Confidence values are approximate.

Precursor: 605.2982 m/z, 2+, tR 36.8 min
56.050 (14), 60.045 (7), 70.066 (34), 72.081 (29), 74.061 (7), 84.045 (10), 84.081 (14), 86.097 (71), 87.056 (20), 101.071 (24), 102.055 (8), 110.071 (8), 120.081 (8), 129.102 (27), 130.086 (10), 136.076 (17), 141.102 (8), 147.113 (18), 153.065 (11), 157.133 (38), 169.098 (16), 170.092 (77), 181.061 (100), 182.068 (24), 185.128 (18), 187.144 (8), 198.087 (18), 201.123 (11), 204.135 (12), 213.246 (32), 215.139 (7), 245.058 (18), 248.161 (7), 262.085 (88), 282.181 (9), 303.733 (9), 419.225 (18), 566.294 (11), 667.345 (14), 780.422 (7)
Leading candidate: NM[+15.9949]PALTFSQGK (99%)
Modified residues: oxidation on M2 | Molecular formula: C52H84N14O17S | Monoisotopic mass: 1208.5860 Da | Error: -3.4 ppm | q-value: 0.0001 | From protein: Rhodanese-related sulfurtransferase (FTRO_0013790, A0A3F3H1D4) | Position in protein: 71-81 | Observed mass: 1208.582 Da | Order not fixed by the main ion series: N1-M2, P3-A4, S8-Q9
Explained peaks: [(262.085, "b2"), (86.097, "imm. L/I"), (70.066, "imm. P"), (129.102, "y1-H2O"), (101.071, "imm. Q"), (87.056, "a1"), (198.087, "b2-CH4SO"), (147.113, "y1"), (245.058, "b2-NH3"), (419.225, "y4"), (84.081, "imm. K-NH3"), (667.345, "y6"), (204.135, "y2"), (566.294, "y5"), (84.045, "imm. Q-NH3"), (130.086, "y1-NH3"), (282.181, "internal PAL"), (120.081, "imm. F"), (780.422, "y7"), (74.061, "imm. T"), (60.045, "imm. S")]

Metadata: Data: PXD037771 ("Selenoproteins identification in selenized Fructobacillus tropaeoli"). The analysed material came from Fructobacillus tropaeoli. The protease here was trypsin. Mass spectrometer Q Exactive HF, fragmentation HCD.